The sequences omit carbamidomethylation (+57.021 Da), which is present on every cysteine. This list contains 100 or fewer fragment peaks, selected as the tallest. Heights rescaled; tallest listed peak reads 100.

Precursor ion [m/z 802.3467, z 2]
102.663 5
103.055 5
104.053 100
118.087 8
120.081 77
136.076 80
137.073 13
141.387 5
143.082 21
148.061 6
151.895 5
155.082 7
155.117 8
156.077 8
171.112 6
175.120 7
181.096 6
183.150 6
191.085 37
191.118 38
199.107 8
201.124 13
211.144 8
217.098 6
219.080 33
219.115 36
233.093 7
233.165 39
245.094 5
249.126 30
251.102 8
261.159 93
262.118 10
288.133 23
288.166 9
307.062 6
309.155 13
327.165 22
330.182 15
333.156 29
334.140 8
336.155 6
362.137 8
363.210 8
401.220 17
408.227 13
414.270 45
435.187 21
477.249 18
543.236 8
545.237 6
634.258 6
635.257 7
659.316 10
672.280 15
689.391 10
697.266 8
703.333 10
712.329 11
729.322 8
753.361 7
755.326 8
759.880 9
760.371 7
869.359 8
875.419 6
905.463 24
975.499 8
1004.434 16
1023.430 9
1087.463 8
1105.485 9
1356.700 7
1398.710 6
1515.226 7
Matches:
#1 AFNPTQSEETYSMV 0.90
Monoisotopic mass: 1602.6872 Da | Share of listed intensity explained: 39% | Backbone bonds with an ion: 9 of 13 | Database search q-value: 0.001 | Source protein: Photosystem II D2 protein (psbD, Q6YXN8) | Protein positions: 235-248 | Stretches of unproven order: A1-F2, P4-Q6, S7-E8
Peak annotations:
118.087  y1 +V
249.126  y2 +M
336.155  y3 +S
729.322  y6 +ETY
219.115  b2 +AF
333.156  b3 +N
659.316  b6 +PTQ
1004.434  b9 +SEE
1105.485  b10 +T
1087.463  b10-H2O
191.118  a2
309.155  int(PTQ-H2O)
327.165  int(PTQ)
104.053  Imm-M
120.081  Imm-F
136.076  Imm-Y

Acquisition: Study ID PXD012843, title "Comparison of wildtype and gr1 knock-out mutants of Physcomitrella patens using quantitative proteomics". This sample is of Physcomitrium patens origin. Digested with trypsin. Instrument: Q Exactive (fragmentation by HCD).